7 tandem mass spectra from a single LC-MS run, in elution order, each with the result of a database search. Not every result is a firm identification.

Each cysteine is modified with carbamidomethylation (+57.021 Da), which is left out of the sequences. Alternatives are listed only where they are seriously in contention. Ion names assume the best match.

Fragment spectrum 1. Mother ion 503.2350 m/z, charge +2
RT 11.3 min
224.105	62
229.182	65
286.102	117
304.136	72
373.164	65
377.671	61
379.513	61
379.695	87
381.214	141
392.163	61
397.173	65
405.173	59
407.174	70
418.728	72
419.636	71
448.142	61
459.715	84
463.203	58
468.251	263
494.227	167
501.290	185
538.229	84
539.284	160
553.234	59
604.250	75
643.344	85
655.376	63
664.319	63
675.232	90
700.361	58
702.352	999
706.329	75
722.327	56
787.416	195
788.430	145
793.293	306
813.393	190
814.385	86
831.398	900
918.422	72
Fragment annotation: 381.21 y3 +SFK, 468.25 y4 +S, 539.28 y5 +A, 702.35 y6 +Y, 831.40 y7 +E, 918.42 y8 +S, 459.72 y8++, 286.10 b3-H2O, 494.23 parent-H2O++
Best hit: SSEYASSFK
Confidence in the match: probable, 90%
Mass error: +10.3 ppm

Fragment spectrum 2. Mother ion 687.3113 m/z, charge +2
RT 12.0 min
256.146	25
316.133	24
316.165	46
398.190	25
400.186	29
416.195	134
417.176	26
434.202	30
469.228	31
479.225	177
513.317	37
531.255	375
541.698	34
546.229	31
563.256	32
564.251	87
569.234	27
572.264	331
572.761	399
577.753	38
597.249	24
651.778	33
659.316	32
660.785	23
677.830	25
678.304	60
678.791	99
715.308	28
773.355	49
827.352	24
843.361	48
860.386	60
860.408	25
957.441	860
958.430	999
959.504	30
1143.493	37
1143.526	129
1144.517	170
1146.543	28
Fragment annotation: 434.20 y4, 531.26 y5 +P, 659.32 y6 +Q, 773.36 y7 +N, 860.39 y8 +S, 957.44 y9 +P, 479.23 y9++, 1143.53 y10 +W, 572.26 y10++, 417.18 b3 +TQ[Deamidated]W, 715.31 b6 +PSN, 843.36 b7 +Q, 416.20 y4-H2O, 563.26 y10-H2O++, 678.30 parent-H2O++, 678.79 parent-NH3++, 316.13 internal-Q[Deamidated]W, 572.76 y10++ isotope
Best hit: TQ[Deamidated]WPSNQPSDGR
Confidence in the match: probable, 90%
Close rivals: TQWPSNQPSDGR picked at isotope +1 [unlikely, 5%]
The 1 Da shift has two readings: isotope or deamidation.
Mass error: +5.3 ppm

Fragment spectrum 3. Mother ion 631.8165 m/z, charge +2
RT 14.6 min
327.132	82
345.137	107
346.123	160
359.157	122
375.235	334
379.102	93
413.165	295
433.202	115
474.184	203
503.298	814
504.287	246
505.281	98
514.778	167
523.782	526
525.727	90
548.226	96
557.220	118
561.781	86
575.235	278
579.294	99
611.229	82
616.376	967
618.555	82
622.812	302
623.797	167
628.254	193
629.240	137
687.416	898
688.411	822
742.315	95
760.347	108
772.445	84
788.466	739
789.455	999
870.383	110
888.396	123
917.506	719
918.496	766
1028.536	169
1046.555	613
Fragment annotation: 375.24 y3 +SIR, 503.30 y4 +Q, 616.38 y5 +I, 687.42 y6 +A, 788.47 y7 +T, 917.51 y8 +E, 1046.56 y9 +Q[Deamidated], 523.78 y9++, 346.12 b3 +SEQ[Deamidated], 760.35 b7, 888.40 b8 +Q, 1028.54 y9-H2O, 514.78 y9-H2O++, 579.29 y10-H2O++, 629.24 b6-H2O, 742.32 b7-H2O, 870.38 b8-H2O, 622.81 parent-H2O++
Best hit: SEQ[Deamidated]ETAIQSIR
Confidence in the match: unlikely, 35%
Close rivals: SEQETAIQ[Deamidated]SIR [unlikely, 5%]; SEQETAIQSIR picked at isotope +1 [unlikely, 5%]

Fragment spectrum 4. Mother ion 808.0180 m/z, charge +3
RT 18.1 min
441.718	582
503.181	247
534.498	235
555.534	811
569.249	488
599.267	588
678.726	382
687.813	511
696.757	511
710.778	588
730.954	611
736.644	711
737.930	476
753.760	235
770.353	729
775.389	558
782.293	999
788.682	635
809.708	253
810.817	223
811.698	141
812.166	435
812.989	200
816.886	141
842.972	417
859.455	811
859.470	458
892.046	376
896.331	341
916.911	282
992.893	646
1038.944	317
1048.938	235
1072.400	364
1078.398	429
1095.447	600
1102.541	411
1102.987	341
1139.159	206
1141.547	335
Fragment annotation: 859.47 y9, 687.81 y14++, 782.29 b14++, 896.33 b16++ +NN, 1038.94 y20-H2O++
Best hit: DVLCTESGWPHAGDNNGVAVASK with a calcium ion in place of two protons (+37.947 Da) (unlocalised)
Confidence in the match: unlikely, 30%

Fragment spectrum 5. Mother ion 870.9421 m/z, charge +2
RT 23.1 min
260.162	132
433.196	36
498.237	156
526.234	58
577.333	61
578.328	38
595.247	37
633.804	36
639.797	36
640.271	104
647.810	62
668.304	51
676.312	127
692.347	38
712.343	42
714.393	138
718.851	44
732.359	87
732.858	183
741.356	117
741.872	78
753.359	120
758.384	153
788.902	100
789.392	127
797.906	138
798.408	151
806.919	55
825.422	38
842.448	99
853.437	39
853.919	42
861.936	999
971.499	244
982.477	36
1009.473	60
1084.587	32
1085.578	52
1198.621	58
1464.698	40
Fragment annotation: 260.16 y2 +IQ, 577.33 y5 +FGI, 714.39 y6 +H, 842.45 y7 +Q, 971.50 y8 +E, 1084.59 y9 +I, 1198.62 y10 +N, 758.38 y13++ +GPY, 806.92 y14++ +P, 741.36 b13++, 797.91 b14++ +I, 825.42 y7-NH3, 798.41 y14-NH3++, 526.23 b5-NH3, 640.27 b6-NH3, 753.36 b7-NH3, 1009.47 b9-H2O, 676.31 b12-NH3++, 1464.70 b13-NH3, 732.36 b13-H2O++, 732.86 b13-NH3++, 788.90 b14-H2O++, 789.39 b14-NH3++, 861.94 parent-H2O++
Best hit: QPGPYNIEQHFGIIQ
Confidence in the match: confident, 99%
Mass error: +3.7 ppm

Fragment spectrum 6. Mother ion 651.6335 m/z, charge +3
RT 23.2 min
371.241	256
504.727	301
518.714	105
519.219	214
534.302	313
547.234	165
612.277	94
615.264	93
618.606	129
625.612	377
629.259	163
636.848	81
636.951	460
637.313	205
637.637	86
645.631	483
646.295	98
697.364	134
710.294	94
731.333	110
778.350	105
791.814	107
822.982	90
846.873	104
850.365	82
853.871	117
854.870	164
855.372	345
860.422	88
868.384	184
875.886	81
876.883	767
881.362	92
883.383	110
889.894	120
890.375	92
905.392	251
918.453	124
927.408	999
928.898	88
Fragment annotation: 371.24 y3 +PVR, 534.30 y4 +Y, 697.36 y5 +Y, 860.42 y6 +Y, 876.88 y14++, 927.41 y15++ +T, 618.61 y15+++, 645.63 parent-H2O+++
Best hit: VTGYAYLTEGYYYPVR, carrying a potassium ion in place of a proton (+37.956 Da) at an undetermined site
Confidence in the match: possible, 40%

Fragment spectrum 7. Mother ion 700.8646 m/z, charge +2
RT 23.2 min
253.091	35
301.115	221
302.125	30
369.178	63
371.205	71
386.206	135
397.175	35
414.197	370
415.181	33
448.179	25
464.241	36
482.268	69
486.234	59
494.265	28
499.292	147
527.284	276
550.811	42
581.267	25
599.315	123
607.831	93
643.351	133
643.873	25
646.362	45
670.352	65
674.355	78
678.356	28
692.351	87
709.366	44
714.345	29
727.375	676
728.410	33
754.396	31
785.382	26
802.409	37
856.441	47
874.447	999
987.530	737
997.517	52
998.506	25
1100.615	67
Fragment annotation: 371.21 y3 +HSK, 486.23 y4 +D, 599.32 y5 +I, 670.35 y6 +A, 727.38 y7 +G, 874.45 y8 +F, 987.53 y9 +L, 494.27 y9++, 1100.62 y10 +I, 550.81 y10++, 607.83 y11++ +N, 643.35 y12++ +A, 301.12 b3 +N[Deamidated]AN, 414.20 b4 +I, 527.28 b5 +L, 674.36 b6 +F, 802.41 b8 +GA, 709.37 y7-H2O, 856.44 y8-H2O, 397.18 b4-NH3, 714.35 b7-NH3, 785.38 b8-NH3, 386.21 a4, 499.29 a5, 646.36 a6, 692.35 parent-NH3++
Best hit: N[Deamidated]ANILFGAIDHSK
Confidence in the match: confident, 99%
Mass error: +3.6 ppm

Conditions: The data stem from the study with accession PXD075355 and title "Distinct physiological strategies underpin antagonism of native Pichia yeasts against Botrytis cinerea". Organisms in this study: Pichia kudriavzevii and Pichia kluyveri. Cleaved with trypsin. Mass spectrometer: timsTOF Pro.